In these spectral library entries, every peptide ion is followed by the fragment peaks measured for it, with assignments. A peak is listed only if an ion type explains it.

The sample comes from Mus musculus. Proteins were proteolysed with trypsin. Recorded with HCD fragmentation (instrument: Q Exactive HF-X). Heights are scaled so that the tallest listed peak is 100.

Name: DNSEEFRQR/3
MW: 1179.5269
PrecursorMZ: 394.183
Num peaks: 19
88.040 36 a1
120.081 13 F immonium
175.119 37 y1
189.086 12 internal-SE-CO
202.082 10 a2
212.067 10 b2-H2O
213.050 11 b2-NH3
217.081 10 internal-SE
230.078 13 b2
303.178 13 y2
303.677 54 y4++
359.194 22 y5-H2O++
368.198 68 y5++
423.714 46 y6-H2O++
432.720 34 y6++
476.235 100 y7++
524.744 44 y8-NH3++
533.252 13 y8++
589.318 11 y4-NH3
P(correct): 0.99

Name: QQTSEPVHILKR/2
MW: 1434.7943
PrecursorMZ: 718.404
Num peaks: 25
101.071 3 a1
175.119 18 y1
239.114 10 b2-H2O
240.097 14 b2-NH3
257.124 10 b2
303.213 5 y2
340.161 4 b3-H2O
341.145 10 b3-NH3
416.297 11 y3
431.784 12 y7++
487.300 3 y8-H2O++
529.381 7 y4
539.818 4 y9++
556.239 6 b5-H2O
590.347 6 y10++
645.866 4 y11-NH3++
666.437 12 y5
709.398 63 precursor-H2O++
709.894 100 precursor-NH3++
862.560 53 y7
890.400 4 b8-NH3
991.607 7 y8
1003.478 3 b9-NH3
1078.633 15 y9
1179.683 27 y10
P(correct): 0.99

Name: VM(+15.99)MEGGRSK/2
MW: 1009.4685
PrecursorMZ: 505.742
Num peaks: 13
72.082 52 V immonium
84.081 27 K-NH3 immonium
104.053 22 M immonium
129.102 42 y1-H2O
130.087 16 y1-NH3
147.113 18 y1
183.113 23 b2-CH4SO
247.111 60 b2
424.209 43 y8-CH4SO++
456.206 100 y8++
473.744 87 precursor-CH4SO++
633.334 49 y6
764.372 73 y7
P(correct): 0.85
Next best: VMM(+15.99)EGGRSK 0.15